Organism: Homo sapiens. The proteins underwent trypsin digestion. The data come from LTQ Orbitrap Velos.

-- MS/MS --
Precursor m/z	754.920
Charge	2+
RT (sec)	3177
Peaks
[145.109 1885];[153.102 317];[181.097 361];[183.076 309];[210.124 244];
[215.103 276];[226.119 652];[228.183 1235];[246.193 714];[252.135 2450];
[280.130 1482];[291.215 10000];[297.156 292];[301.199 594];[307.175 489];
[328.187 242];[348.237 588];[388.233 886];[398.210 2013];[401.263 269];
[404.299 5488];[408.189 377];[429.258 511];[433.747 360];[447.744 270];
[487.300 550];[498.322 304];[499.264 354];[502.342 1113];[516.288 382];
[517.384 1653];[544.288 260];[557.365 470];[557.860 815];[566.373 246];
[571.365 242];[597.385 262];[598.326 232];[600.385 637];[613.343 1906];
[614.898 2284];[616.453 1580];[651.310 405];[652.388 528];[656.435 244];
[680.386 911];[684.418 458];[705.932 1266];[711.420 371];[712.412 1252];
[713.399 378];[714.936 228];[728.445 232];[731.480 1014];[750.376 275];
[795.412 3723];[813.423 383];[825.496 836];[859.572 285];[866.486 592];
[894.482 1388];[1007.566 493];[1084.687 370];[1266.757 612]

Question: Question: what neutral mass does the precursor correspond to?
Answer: Mass (neutral) 1507.825 Da, computed as (m/z − 1.00728) × 2.

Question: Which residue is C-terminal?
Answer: K, that is, lysine.

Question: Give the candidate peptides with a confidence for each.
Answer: [+42.0106]-GT[+79.9663]PQK[+144.1021]DVIIK[+144.1021] [confident]

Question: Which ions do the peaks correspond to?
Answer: 145.109: tag ion, 183.076: b2-H3PO4, 215.103: internal DV, 226.119: internal PQ, 280.130: b3-H3PO4, 291.215: y1, 328.187: internal DVI, 388.233: internal K[+144.1021]D, 398.210: b6-H3PO4++, 401.263: internal QK[+144.1021], 404.299: y2, 408.189: b4-H3PO4, 447.744: b7-H3PO4++, 487.300: internal K[+144.1021]DV, 502.342: y6++, 516.288: internal QK[+144.1021]D, 517.384: y3, 557.365: y7-H2O++, 557.860: y7-NH3++, 566.373: y7++, 600.385: internal K[+144.1021]DVI, 613.343: internal PQK[+144.1021]D, 614.898: y8++, 616.453: y4, 680.386: b5-H3PO4, 705.932: p-H3PO4++, 712.412: internal PQK[+144.1021]DV, 731.480: y5, 795.412: b6-H3PO4, 825.496: internal PQK[+144.1021]DVI, 894.482: b7-H3PO4, 1007.566: b8-H3PO4

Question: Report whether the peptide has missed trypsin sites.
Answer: Yes, 1: after K5.

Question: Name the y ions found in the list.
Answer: y1, y2, y3, y4, y5, y6, y7 and y8.

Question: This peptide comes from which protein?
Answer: Geranylgeranyl transferase type-2 subunit beta (RABGGTB, P53611), residues 2 to 11.

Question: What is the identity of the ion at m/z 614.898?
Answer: m/z 614.898 = y8++; the last 8 residues (PQKDVIIK), charge 2+.